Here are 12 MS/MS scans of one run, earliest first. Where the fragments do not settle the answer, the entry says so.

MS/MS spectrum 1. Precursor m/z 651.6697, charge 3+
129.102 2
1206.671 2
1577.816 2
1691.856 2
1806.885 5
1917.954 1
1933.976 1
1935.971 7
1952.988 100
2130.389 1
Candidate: FERSKRKNPAAYENDK (tentative, 60%)
Annotated peaks:
1952.988	prec
1806.885	b15
1577.816	b13
129.102	y1-H2O
1691.856	b14

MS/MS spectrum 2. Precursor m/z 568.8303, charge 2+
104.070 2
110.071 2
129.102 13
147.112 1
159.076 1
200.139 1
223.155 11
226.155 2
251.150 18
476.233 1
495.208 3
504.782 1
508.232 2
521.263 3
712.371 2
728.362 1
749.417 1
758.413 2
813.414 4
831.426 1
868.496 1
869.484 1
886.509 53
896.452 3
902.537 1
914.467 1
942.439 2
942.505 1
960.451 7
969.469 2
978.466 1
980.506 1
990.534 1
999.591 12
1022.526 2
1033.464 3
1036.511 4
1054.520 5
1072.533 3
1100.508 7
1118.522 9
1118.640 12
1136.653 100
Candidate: HLPSRGITQK (good, 90%)
Modified residues: none | Mass error: -0.1 ppm | Share of listed intensity explained: 69% | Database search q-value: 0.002 | Source protein: Nuclear pore complex protein Nup205 (NUP205, Q92621) | Order not fixed by the main ion series: P3-Q9
Annotated peaks:
1136.653	prec
886.509	y8
251.150	b2
129.102	y1-H2O
999.591	y9
223.155	a2
110.071	imm. H
869.484	y8-NH3
147.112	y1
868.496	y8-H2O

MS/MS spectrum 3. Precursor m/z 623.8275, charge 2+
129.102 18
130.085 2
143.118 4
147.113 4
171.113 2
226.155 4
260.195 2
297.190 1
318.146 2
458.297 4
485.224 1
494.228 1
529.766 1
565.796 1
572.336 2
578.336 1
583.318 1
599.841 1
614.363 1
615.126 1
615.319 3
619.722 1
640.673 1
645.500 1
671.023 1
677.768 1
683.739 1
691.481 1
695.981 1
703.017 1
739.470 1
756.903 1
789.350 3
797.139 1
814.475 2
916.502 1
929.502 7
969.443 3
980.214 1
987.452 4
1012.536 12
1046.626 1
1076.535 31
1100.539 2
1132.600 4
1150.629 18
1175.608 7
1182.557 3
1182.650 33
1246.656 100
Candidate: AVM[+15.9949]DNKNPTIK (firm, 99%)
Modified residues: oxidation on M3 | Mass error: +1.4 ppm | Share of listed intensity explained: 39% | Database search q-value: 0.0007 | Source protein: Cytoskeleton-associated protein 5 (CKAP5, Q14008) | Order not fixed by the main ion series: N5-K6, P8-T9
Annotated peaks:
1076.535	y9
129.102	y1-H2O
1012.536	y9-CH4SO
1175.608	y10
929.502	y8
147.113	y1
458.297	y4
987.452	b9
143.118	a2
615.319	prec-NH3 2+
969.443	b9-H2O
789.350	b7
171.113	b2
814.475	y7
1100.539	b10
260.195	y2
130.085	y1-NH3
318.146	b3
572.336	y5
485.224	b9-H2O 2+
494.228	b9 2+
529.766	y9-H2O 2+

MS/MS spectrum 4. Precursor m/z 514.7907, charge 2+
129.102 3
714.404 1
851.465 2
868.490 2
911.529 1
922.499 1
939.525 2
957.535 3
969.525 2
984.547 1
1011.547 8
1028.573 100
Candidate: RVRFATHAA (good, 90%)
Modified residues: none | Mass error: -0.7 ppm | Share of listed intensity explained: 86% | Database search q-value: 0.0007 | Source protein: Splicing factor, proline- and glutamine-rich (SFPQ, P23246) | Order not fixed by the main ion series: R1-H7
Annotated peaks:
1028.573	prec
939.525	b8
868.490	b7
851.465	b7-NH3
922.499	b8-NH3
714.404	b6-NH3
911.529	a8

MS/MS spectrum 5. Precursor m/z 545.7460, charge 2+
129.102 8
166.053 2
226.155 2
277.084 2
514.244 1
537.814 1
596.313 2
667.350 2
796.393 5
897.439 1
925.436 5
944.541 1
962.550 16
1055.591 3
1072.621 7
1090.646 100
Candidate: VRNPEAEEM[+15.9949] (good, 90%)
Modified residues: oxidation on M9 | Mass error: +1.3 ppm | Share of listed intensity explained: 12% | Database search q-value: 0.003 | Source protein: CUE domain-containing protein 2 (CUEDC2, Q9H467) | Order not fixed by the main ion series: V1-E5
Annotated peaks:
796.393	b7
925.436	b8
667.350	b6
166.053	y1
596.313	b5
277.084	y2-H2O
897.439	a8

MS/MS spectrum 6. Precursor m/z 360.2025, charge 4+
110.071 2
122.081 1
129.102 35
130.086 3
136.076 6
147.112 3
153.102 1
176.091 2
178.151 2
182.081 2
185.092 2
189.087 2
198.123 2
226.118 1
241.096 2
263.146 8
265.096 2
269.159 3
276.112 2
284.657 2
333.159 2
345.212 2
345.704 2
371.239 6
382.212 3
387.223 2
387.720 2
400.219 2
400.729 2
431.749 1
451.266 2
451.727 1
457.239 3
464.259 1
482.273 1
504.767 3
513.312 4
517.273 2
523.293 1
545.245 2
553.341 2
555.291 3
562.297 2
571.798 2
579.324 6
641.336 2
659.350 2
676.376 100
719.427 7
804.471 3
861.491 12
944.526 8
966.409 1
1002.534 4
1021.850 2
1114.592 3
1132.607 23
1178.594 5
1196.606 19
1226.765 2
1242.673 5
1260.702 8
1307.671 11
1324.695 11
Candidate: IKSTM[+15.9949]GKPQRLY (firm, 99%)
Modified residues: oxidation on M5 | Mass error: -0.1 ppm | Share of listed intensity explained: 63% | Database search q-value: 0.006 | Source protein: Large ribosomal subunit protein uL1 (RPL10A, P62906) | Order not fixed by the main ion series: R10-L11
Annotated peaks:
676.376	y5
1132.607	y10-CH4SO
1196.606	y10
861.491	y7
1324.695	y11
1307.671	y11-NH3
944.526	y8-CH4SO
1260.702	y11-CH4SO
136.076	imm. Y
579.324	y4
1178.594	y10-H2O
555.291	y9 2+
504.767	y8 2+
804.471	y6
451.266	y3
659.350	y5-NH3
182.081	y1
333.159	int. M[+15.9949]GK
562.297	y4-NH3
189.087	int. ST
198.123	int. PQ-CO
523.293	y9-CH4SO 2+
226.118	int. PQ

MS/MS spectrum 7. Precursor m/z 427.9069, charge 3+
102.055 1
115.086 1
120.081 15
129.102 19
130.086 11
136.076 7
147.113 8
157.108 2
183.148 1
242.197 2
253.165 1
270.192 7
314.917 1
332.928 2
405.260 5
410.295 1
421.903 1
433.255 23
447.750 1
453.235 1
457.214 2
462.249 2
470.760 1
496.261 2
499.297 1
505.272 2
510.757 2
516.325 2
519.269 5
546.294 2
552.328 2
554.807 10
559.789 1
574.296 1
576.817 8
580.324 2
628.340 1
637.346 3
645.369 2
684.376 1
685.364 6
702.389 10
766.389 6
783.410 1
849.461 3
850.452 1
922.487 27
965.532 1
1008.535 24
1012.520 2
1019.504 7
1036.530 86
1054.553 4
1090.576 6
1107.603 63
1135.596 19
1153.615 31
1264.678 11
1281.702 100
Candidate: RLYFGERNVK (firm, 99%)
Modified residues: none | Mass error: -0.1 ppm | Share of listed intensity explained: 83% | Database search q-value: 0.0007 | Source protein: Serine/threonine-protein kinase mTOR (MTOR, P42345) | Order not fixed by the main ion series: R1-L2
Annotated peaks:
1281.702	prec
1036.530	b8
1107.603	y9-H2O
922.487	b7
1008.535	a8
433.255	b3
1135.596	b9
129.102	y1-H2O
120.081	imm. F
130.086	y1-NH3
702.389	y6
147.113	y1
270.192	b2
1019.504	b8-NH3
136.076	imm. Y
766.389	b6
685.364	y6-NH3
405.260	a3
637.346	b5
849.461	y7
580.324	b4
516.325	y4
242.197	a2
645.369	y5
1012.520	y8
552.328	a4
457.214	int. GERN
499.297	y4-NH3
102.055	imm. E
421.903	prec-H2O 3+
559.789	b9-NH3 2+
628.340	y5-NH3
253.165	b2-NH3
684.376	y6-H2O
453.235	b7-NH3 2+

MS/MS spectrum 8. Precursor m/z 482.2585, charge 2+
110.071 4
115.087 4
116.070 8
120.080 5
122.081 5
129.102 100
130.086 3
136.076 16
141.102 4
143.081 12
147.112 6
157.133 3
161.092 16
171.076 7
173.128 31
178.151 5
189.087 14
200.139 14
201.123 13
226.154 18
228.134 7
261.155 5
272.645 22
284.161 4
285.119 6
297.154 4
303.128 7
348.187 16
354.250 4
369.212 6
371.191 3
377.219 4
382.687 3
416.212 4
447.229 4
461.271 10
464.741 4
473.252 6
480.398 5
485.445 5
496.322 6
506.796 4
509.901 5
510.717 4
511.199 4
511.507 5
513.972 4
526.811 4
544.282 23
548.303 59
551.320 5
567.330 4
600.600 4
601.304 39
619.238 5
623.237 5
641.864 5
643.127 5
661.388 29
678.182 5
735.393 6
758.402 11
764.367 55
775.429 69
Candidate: STNLSLSNK (firm, 99%)
Modified residues: none | Mass error: -0.9 ppm | Share of listed intensity explained: 47% | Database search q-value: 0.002 | Source protein: RPA-related protein RADX (RADX, Q6NSI4) | Order not fixed by the main ion series: S1-T2
Annotated peaks:
129.102	y1-H2O
775.429	y7
548.303	y5
661.388	y6
348.187	y3
161.092	a2
189.087	b2
758.402	y7-NH3
461.271	y4
171.076	b2-H2O
303.128	b3
147.112	y1
473.252	prec-H2O 2+
285.119	b3-H2O
261.155	y2
416.212	b4
130.086	y1-NH3

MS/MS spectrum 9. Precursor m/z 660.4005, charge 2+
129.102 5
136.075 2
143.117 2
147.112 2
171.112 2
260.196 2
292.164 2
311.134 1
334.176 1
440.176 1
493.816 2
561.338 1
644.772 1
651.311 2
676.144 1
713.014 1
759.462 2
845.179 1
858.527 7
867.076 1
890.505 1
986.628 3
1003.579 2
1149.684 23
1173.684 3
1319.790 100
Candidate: AVYKVKEELLK (firm, 99%)
Modified residues: none | Mass error: +0.3 ppm | Share of listed intensity explained: 91% | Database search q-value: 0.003 | Source protein: Activating transcription factor 7-interacting protein 1 (ATF7IP, Q6VMQ6) | Order not fixed by the main ion series: A1-V2, K6-L9
Annotated peaks:
1319.790	prec
1149.684	y9
858.527	y7
129.102	y1-H2O
1173.684	b10
986.628	y8
143.117	a2
147.112	y1
136.075	imm. Y
493.816	y8 2+
759.462	y6
260.196	y2
171.112	b2
561.338	b5
334.176	b3

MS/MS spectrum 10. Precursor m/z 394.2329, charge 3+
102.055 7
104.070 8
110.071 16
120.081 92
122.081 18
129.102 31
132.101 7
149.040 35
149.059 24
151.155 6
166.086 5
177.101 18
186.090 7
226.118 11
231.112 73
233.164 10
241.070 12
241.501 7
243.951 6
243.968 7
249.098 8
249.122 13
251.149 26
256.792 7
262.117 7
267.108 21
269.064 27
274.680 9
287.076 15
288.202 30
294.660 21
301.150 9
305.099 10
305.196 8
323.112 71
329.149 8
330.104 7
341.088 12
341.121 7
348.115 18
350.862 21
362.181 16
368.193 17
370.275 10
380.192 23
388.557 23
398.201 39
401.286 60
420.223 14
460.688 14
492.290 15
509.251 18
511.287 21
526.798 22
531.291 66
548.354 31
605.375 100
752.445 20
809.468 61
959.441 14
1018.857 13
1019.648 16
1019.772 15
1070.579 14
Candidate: KDKGFGFIRL (firm, 99%)
Modified residues: none | Mass error: +0.4 ppm | Share of listed intensity explained: 34% | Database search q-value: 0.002 | Source protein: Non-POU domain-containing octamer-binding protein (NONO, Q15233) | Order not fixed by the main ion series: D2-K3
Annotated peaks:
605.375	y5
120.081	imm. F
809.468	y7
401.286	y3
548.354	y4
288.202	y2
388.557	prec-NH3 3+
526.798	y9 2+
752.445	y6
226.118	b2-H2O
274.680	y4 2+
301.150	int. DKG
132.101	y1
262.117	int. GFG

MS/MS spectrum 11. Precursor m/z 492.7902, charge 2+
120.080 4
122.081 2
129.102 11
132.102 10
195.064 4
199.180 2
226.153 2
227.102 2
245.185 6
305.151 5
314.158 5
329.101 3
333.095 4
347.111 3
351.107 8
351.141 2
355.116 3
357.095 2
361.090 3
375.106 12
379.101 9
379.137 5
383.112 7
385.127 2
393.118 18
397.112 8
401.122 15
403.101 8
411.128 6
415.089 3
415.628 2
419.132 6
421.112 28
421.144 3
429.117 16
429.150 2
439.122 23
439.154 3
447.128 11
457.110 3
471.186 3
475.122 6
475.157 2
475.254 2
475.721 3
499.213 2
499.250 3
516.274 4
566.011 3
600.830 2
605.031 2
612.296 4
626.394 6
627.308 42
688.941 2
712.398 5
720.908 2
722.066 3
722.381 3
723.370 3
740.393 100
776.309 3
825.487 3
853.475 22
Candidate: KPDGTQLIL (firm, 98%)
Modified residues: none | Mass error: +0.7 ppm | Share of listed intensity explained: 43% | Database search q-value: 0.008 | Source protein: Intraflagellar transport protein 122 homolog (IFT122, Q9HBG6) | Order not fixed by the main ion series: K1-P2, D3-T5
Annotated peaks:
740.393	b7
627.308	b6
853.475	b8
132.102	y1
245.185	y2
305.151	b6-H2O 2+
314.158	b6 2+
712.398	a7
612.296	int. PDGTQL
499.250	b5
723.370	b7-NH3
722.381	b7-H2O
499.213	int. PDGTQ
226.153	b2

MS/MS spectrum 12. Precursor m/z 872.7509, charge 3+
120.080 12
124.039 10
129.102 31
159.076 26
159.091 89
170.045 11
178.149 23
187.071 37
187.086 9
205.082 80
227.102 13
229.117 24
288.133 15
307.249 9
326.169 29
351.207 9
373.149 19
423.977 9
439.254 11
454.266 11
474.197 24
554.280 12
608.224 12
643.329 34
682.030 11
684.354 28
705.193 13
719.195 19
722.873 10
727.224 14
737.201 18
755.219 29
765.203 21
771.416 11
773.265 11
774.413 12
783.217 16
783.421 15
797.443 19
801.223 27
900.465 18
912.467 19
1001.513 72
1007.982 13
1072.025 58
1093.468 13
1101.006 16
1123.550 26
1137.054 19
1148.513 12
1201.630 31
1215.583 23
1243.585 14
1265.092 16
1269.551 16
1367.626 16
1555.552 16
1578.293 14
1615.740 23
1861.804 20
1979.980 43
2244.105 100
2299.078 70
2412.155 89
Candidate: GEWTYDDATKTFTVTEKPEVIDA (firm, 99%)
Modified residues: none | Mass error: +1.1 ppm | Share of listed intensity explained: 61% | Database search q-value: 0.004 | Source protein: Immunoglobulin G-binding protein G (spg, P06654) | Order not fixed by the main ion series: G1-E2, D6-F12, T13-V14, P18-V20, D22-A23
Annotated peaks:
2244.105	y20
159.091	imm. W
2412.155	b21
205.082	y2
1001.513	y9
2299.078	b20
1072.025	y19 2+
1979.980	y18
187.071	b2
643.329	y6
1201.630	y11
326.169	int. PEV
159.076	a2
229.117	int. EV
474.197	b4
1215.583	y21 2+
1615.740	b14
373.149	b3
900.465	y8
288.133	int. WT
227.102	int. PE
120.080	imm. F
554.280	int. PEVID
771.416	y7
454.266	int. KPEV
439.254	int. PEVI

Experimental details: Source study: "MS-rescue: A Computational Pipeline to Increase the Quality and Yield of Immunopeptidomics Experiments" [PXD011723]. Taxonomy: Homo sapiens. Immunopeptidomics of the Jurkat T-cell leukemia line, in which HLA class I peptides were isolated after cell lysis with different detergents at concentrations above or below their critical micelle concentration. The data serve to test a computational pipeline that refines peptide-spectrum assignment using the HLA allele binding specificities of the cell line. The workflow contained no protease digestion step. Instrument for these spectra: Orbitrap Fusion Lumos.